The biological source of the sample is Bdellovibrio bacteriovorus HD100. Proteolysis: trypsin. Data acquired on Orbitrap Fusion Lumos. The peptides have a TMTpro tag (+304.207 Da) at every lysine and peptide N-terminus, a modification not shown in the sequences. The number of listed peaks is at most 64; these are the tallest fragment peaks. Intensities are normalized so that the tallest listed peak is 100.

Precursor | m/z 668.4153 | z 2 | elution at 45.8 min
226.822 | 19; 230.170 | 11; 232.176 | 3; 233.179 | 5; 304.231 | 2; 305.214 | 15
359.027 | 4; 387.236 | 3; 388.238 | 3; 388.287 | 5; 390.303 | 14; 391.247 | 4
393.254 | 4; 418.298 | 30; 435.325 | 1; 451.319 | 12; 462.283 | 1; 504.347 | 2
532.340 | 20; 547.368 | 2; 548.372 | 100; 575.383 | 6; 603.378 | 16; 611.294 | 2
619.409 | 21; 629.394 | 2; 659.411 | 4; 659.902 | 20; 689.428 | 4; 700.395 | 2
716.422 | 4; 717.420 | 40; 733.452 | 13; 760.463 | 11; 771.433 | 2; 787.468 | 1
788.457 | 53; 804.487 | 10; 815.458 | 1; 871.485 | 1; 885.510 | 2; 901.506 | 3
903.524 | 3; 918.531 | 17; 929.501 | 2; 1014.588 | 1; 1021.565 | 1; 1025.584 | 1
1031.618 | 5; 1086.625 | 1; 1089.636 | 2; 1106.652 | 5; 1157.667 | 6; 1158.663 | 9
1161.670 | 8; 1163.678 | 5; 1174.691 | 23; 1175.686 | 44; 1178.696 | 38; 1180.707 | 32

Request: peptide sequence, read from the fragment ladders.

The precursor ion (m/z 668.4153, charge 2+) has a neutral mass of 1334.816 Da.

y series read C-terminus first; origin at water plus a proton (19.018):
y1 451.319: +432.301 = K(+304.21)
y2 548.372: +97.053 = P
y3 619.409: +71.037 = A
y4 733.452: +114.043 = N
y5 804.487: +71.035 = A
y6 918.531: +114.044 = N
Going from the last y ion to the whole peptide (MH+): 417.29 = L/I with the terminal +304.21

From a start of one proton (1.007), the b ions read from the N-terminal end:
b1 418.298: +417.291 = L/I with the terminal +304.21
b2 532.340: +114.042 = N
b3 603.378: +71.038 = A
b4 717.420: +114.042 = N
b5 788.457: +71.037 = A
b6 885.510: +97.053 = P
Taking water and the last b ion from MH+ leaves 432.30 = K(+304.21)

Answer: the peptide is LNANAPK, with calculated mass 1334.817 Da. The mass differences alone cannot distinguish L from I.

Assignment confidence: very strong
Assigned peaks:
451.319 → y_1
548.372 → y_2
619.409 → y_3
733.452 → y_4
804.487 → y_5
918.531 → y_6
418.298 → b_1
532.340 → b_2
603.378 → b_3
717.420 → b_4
788.457 → b_5
885.510 → b_6
716.422 → y_4-NH3
787.468 → y_5-NH3
901.506 → y_6-NH3
700.395 → b_4-NH3
771.433 → b_5-NH3
390.303 → a_1
504.347 → a_2
575.383 → a_3
689.428 → a_4
760.463 → a_5
659.411 → parent-H2O²⁺
659.902 → parent-NH3²⁺
305.214 → whole tag